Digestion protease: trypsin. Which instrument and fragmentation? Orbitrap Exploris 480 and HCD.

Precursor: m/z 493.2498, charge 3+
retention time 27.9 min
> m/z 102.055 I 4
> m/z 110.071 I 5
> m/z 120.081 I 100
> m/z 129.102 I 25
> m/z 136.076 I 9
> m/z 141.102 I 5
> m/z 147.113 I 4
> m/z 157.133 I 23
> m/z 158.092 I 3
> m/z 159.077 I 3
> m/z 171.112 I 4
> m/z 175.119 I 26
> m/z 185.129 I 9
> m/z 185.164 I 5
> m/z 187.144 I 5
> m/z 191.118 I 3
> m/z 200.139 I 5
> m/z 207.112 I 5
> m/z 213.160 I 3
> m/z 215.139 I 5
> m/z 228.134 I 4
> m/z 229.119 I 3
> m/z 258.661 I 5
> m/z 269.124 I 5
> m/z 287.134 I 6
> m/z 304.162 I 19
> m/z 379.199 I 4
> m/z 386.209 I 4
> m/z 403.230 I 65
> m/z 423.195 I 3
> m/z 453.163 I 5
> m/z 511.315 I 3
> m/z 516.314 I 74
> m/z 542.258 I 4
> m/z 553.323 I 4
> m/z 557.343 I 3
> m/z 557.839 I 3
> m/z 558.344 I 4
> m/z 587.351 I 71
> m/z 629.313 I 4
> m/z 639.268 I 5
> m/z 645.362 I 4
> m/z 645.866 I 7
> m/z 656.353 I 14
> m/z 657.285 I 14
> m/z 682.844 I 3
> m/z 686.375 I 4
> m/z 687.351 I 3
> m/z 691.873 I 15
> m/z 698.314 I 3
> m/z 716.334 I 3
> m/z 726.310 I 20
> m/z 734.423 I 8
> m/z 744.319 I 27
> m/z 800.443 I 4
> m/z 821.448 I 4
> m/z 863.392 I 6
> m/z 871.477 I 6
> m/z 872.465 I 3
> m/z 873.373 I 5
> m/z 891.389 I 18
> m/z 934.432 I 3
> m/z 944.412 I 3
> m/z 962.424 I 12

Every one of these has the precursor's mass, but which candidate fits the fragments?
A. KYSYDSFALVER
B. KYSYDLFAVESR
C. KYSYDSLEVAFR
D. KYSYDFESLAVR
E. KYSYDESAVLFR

A - KYSYDSFALVER.

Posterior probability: 0.99
Peak annotations:
- immonium E, 102.06
- immonium F, 120.08
- immonium Y, 136.08
- int AL-28, 157.13
- y1-17, 158.09
- y1, 175.12
- int AL, 185.13
- int LV-28, 185.16
- int LV, 213.16
- int VE, 229.12
- y4^2, 258.66
- y2-17, 287.13
- y2, 304.16
- b3, 379.20
- y3-17, 386.21
- y3, 403.23
- int SYDS, 453.16
- y4, 516.31
- b4, 542.26
- y5, 587.35
- b5, 657.29
- b6-18, 726.31
- y6, 734.42
- b6, 744.32
- y7, 821.45
- a7, 863.39
- b7-18, 873.37
- b7, 891.39
- a8, 934.43
- b8-18, 944.41
- b8, 962.42